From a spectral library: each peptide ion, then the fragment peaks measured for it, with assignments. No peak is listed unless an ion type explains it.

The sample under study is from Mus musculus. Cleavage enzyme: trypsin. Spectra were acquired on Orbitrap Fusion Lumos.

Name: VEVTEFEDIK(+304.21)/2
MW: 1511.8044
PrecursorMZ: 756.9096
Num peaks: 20
120.080 268 imm(F)
201.123 409 a2
203.102 78 TE-CO internal
211.107 59 b2-H2O
213.086 89 TE-H2O internal
229.118 672 b2
231.097 214 TE internal
249.123 309 EF-CO internal
259.107 60 EF-H2O internal
277.118 100 EF internal
305.214 284 intact tag
312.155 203 EVT-H2O internal
328.186 79 b3
330.165 88 EVT internal
392.145 67 FED internal
451.319 999 y1
564.402 308 y2
679.429 224 y3
808.470 111 y4
955.538 135 y5
Estimated confidence: very strong

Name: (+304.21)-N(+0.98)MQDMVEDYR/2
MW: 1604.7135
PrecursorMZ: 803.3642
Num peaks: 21
112.087 25 imm(R-NH3)
136.075 141 imm(Y)
158.092 80 y1-NH3
175.118 258 y1
244.092 36 QD internal
245.075 21 ED internal
247.074 26 DM internal
305.214 78 intact tag
321.155 103 y2-NH3
338.182 999 y2
344.145 25 VED internal
375.132 105 MQD internal
420.241 107 b1
453.208 48 y3
551.282 38 b2
582.252 22 y4
679.341 30 b3
794.366 177 b4
812.359 210 y6
925.406 50 b5
1186.484 153 y9
Estimated confidence: very strong